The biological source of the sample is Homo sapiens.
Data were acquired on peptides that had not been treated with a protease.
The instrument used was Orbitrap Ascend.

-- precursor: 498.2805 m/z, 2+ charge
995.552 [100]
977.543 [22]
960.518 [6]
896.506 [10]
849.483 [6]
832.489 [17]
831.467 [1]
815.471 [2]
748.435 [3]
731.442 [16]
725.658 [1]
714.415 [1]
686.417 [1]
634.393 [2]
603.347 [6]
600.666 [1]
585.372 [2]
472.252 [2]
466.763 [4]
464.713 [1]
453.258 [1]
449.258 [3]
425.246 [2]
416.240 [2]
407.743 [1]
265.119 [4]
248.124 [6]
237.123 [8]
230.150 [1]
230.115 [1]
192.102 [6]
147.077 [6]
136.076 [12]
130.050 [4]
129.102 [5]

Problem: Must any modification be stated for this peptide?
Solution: No reportable modification.

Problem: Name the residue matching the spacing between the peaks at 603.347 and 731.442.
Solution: A difference of 128.095 is observed; it matches lysine (K), residue mass 128.095.

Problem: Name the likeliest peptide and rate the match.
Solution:
#1 YTKKLNTQ (prob. 0.99)

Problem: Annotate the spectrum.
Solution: y1 = 147.077 | y2 = 248.124 | y5 = 603.347 | y6 = 731.442 | y7 = 832.489 | b2 = 265.119 | b5 = 634.393 | b6 = 748.435 | b7 = 849.483 | b7²⁺ = 425.246 | y1-NH3 = 130.050 | y2-H2O = 230.115 | y6-NH3 = 714.415 | y7-H2O²⁺ = 407.743 | b7-H2O = 831.467 | b7-H2O²⁺ = 416.240 | a2 = 237.123 | p = 995.552 | Imm-Y = 136.076